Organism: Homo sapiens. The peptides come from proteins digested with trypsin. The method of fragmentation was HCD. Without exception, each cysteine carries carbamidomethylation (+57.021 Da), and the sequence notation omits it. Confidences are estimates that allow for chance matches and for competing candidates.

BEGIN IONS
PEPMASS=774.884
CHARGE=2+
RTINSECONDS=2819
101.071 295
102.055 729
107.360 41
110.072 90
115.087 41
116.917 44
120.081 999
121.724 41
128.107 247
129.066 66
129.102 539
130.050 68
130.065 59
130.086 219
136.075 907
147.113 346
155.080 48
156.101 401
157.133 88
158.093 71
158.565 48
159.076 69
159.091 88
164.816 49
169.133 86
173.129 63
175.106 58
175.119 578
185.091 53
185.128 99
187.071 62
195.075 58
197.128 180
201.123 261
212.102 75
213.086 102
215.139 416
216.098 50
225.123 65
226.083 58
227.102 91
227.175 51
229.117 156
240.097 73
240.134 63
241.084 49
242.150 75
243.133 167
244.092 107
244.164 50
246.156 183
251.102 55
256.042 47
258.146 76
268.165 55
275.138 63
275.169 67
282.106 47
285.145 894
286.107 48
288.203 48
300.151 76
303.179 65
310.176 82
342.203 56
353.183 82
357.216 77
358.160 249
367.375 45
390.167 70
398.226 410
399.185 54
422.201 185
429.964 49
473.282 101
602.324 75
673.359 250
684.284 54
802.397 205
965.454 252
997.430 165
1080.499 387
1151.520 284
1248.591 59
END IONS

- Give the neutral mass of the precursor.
  Take the m/z, subtract 1.00728, multiply what remains by 2, and you get 1547.753 Da.

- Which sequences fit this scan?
  (ac)-LELADYEAENLAR
Match probability: 0.99

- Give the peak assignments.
  - 175.119: y1
- 246.156: y2
- 473.282: y4
- 602.324: y5
- 673.359: y6
- 802.397: y7
- 965.454: y8
- 1080.499: y9
- 1151.520: y10
- 156.101: b1
- 285.145: b2
- 398.226: b3
- 158.093: y1-NH3
- 128.107: a1
- 102.055: imm(E)
- 136.075: imm(Y)